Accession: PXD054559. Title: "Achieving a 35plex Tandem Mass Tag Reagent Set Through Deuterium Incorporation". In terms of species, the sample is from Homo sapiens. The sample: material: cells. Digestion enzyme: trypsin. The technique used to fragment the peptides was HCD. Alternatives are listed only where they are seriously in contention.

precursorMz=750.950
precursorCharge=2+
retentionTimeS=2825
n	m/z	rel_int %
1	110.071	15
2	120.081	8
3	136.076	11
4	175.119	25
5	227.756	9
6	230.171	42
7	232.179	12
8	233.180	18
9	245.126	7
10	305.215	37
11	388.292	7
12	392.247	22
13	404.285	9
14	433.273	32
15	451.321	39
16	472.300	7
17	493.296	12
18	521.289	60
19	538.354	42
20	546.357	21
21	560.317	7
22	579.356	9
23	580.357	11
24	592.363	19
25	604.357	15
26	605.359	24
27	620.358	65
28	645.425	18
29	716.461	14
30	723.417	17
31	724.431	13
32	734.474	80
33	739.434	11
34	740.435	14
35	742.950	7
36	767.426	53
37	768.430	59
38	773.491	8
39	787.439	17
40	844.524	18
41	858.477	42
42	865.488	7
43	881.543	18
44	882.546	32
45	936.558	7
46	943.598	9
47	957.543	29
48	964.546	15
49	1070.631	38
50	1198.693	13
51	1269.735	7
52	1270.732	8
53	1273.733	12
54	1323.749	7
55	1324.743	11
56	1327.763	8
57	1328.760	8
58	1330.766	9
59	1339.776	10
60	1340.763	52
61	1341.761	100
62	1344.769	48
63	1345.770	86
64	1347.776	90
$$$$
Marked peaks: 451.321 [y1] | 538.354 [y2] | 734.474 [y4] | 881.543 [y5] | 392.247 [b1] | 521.289 [b2] | 620.358 [b3] | 767.426 [b4] | 716.461 [y4-H2O] | 493.296 [a2] | 592.363 [a3] | 739.434 [a4] | 120.081 [Imm-F] | 305.215 [cleaved tag]
Candidates, best first: {"[+304.2071]-SEVFPVSK[+304.2071]": 0.99}
Modified residues: a TMTpro tag on the N-terminus and a TMTpro tag on K8
Formula: C57[13C]14H115N11[15N]4O19
Monoisotopic mass: 1499.8845 Da
Matched intensity: 30%
Cleavages seen: 6 of 7
Source protein: Telomere-associated protein RIF1 (RIF1, Q5UIP0)
Organism: Homo sapiens
Residues whose order the peaks leave open: P5-V6